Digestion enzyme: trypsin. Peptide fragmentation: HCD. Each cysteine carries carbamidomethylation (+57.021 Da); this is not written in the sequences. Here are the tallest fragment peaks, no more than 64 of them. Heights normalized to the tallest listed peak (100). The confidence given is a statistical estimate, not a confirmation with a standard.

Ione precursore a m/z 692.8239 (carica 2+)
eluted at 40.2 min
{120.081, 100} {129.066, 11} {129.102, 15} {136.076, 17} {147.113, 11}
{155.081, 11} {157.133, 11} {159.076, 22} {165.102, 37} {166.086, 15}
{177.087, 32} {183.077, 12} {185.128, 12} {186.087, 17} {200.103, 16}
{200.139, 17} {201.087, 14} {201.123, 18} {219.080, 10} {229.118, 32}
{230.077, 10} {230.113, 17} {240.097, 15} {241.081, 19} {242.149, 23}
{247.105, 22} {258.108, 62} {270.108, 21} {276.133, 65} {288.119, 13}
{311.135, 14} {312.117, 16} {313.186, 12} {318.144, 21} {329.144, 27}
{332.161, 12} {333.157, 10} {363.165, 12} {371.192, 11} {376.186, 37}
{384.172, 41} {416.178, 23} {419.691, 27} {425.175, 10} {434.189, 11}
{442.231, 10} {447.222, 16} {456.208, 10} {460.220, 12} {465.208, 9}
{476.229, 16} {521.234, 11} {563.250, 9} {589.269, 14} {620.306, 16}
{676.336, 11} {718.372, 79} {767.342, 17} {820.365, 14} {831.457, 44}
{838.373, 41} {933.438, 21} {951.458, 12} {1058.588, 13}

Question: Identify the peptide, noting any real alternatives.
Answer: FQSSAVM[Oxidation]ALQEAS 99%

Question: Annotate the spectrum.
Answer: 177.087 [y2 +AS], 434.189 [y4 +QE], 276.133 [b2 +FQ], 363.165 [b3 +S], 521.234 [b5 +SA], 620.306 [b6 +V], 767.342 [b7 +M[Oxidation]], 838.373 [b8 +A], 951.458 [b9 +L], 159.076 [y2-H2O], 288.119 [y3-H2O], 416.178 [y4-H2O], 820.365 [b8-H2O], 311.135 [int(QEA-H2O)], 313.186 [int(ALQ)], 329.144 [int(QEA)], 332.161 [int(M[Oxidation]AL)], 371.192 [int(LQE)], 442.231 [int(ALQE)], 460.220 [int(M[Oxidation]ALQ)], 120.081 [imm. F]

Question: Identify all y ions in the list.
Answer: y2 and y4.

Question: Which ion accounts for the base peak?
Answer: At m/z 120.081: imm. F, corresponding to the immonium ion of phenylalanine.